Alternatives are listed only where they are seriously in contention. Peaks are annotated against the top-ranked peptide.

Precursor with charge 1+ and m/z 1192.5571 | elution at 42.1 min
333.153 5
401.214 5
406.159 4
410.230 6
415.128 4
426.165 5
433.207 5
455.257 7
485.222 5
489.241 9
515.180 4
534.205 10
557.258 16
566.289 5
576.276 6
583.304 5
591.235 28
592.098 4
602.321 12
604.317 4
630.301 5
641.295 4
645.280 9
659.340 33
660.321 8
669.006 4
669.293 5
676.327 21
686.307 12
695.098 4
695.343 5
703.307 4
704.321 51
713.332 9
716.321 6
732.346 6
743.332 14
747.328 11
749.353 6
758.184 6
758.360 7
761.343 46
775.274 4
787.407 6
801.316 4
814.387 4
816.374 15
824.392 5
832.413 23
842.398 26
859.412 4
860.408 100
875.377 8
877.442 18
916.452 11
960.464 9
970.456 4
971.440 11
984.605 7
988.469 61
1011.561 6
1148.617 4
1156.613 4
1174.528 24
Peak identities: 333.153 y2, 489.241 y4, 602.321 y5, 659.340 y6, 787.407 y7, 916.452 y8, 406.159 b3, 534.205 b4, 591.235 b5, 704.321 b6, 761.343 b7, 860.408 b8, 988.469 b9, 686.307 b6-H2O, 743.332 b7-H2O, 842.398 b8-H2O, 970.456 b9-H2O, 971.440 b9-NH3, 676.327 a6, 832.413 a8, 960.464 a9, 1174.528 precursor-H2O
Leading candidate: FEEQGIGVQW (prob. 99%)
Mass error: -5.2 ppm
Share of listed intensity explained: 66%
Cleavages seen: 8 of 9
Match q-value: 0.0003
Source protein: Phospholipid-transporting ATPase ABCA1 (ABCA1, O95477)
Location: 797-806
Taxon: Homo sapiens
Measured neutral mass: 1191.550 Da
Residues the ladder does not order: F1-E2

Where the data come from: Sample from Homo sapiens. Sample details: material: pleural effusion cells; clinical group: epithelioid malignant pleural mesothelioma; extract: HLA class I peptides (W6/32 immunoprecipitation). Enzyme: none (no digestion step). The instrument was Bruker Daltonics timsTOF series.